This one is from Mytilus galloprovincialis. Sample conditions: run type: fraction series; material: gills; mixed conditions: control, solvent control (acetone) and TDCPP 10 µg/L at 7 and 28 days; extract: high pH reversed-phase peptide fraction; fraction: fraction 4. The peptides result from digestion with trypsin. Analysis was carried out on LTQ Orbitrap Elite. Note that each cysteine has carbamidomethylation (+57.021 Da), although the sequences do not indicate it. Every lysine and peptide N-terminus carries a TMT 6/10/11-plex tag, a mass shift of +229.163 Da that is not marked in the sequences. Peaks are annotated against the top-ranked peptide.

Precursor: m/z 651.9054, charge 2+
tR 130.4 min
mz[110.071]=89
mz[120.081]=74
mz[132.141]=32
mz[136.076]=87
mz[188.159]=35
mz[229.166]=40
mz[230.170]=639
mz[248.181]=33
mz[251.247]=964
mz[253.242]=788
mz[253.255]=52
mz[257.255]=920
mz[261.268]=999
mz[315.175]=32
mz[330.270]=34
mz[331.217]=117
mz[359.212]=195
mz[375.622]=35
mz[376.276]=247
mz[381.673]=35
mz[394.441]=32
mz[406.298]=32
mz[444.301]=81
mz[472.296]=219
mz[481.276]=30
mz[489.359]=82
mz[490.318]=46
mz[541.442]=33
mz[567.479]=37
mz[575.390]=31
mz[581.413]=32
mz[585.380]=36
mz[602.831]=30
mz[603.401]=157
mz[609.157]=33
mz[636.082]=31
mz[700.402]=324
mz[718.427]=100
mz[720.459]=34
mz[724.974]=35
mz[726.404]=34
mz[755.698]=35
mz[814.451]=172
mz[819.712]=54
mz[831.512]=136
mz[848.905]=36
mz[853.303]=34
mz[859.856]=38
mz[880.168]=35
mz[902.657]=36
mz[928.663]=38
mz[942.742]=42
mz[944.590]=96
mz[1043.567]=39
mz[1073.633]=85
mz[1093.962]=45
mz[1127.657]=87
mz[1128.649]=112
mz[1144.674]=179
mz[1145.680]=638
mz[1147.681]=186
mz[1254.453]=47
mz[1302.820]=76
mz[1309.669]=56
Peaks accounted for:
| m/z | ion |
|---|---|
| 376.28 | y1 +K |
| 489.36 | y2 +L |
| 603.40 | y3 +N |
| 718.43 | y4 +D |
| 831.51 | y5 +L |
| 944.59 | y6 +L |
| 359.21 | b1 +E |
| 472.30 | b2 +L |
| 585.38 | b3 +L |
| 700.40 | b4 +D |
| 814.45 | b5 +N |
| 331.22 | a1 |
| 444.30 | a2 |
| 230.17 | cleaved tag |
Best candidate: ELLDNLK, probability 95%
Chemical formula: C53[13C]8H105N11[15N]2O17
Theoretical neutral mass: 1301.7960 Da
Error: +0.2 ppm
Intensity explained: 28%
Measured neutral mass: 1301.796 Da
Order taken from the database: none